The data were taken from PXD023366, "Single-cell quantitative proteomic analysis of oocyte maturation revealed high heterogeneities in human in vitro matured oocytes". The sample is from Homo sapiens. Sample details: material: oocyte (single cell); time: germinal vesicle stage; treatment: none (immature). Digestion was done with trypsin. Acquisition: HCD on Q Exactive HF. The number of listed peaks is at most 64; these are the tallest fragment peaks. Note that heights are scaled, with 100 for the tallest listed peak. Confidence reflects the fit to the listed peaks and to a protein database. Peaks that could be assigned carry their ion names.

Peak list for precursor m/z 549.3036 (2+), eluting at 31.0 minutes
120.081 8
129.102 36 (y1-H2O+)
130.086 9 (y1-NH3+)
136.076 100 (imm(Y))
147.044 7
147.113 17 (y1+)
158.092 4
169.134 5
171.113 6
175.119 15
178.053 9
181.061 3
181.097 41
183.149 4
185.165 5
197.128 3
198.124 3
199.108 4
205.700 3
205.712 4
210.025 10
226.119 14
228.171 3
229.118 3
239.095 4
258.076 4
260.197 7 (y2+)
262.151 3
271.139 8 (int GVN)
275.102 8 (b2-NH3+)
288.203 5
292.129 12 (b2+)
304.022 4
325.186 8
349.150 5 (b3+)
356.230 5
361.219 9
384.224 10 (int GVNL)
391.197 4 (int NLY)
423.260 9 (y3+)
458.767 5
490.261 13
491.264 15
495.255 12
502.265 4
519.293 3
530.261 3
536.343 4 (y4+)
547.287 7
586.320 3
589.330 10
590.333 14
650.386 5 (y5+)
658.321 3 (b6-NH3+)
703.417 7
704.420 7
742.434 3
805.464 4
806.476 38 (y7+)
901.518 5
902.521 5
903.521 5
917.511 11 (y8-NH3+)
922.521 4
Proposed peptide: YQGVNLYIK 99%
Mods: none; Formula: C52H80N12O14; Bond coverage: 7 of 8; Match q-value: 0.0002; Organism: Homo sapiens; Measured neutral mass: 1096.593 Da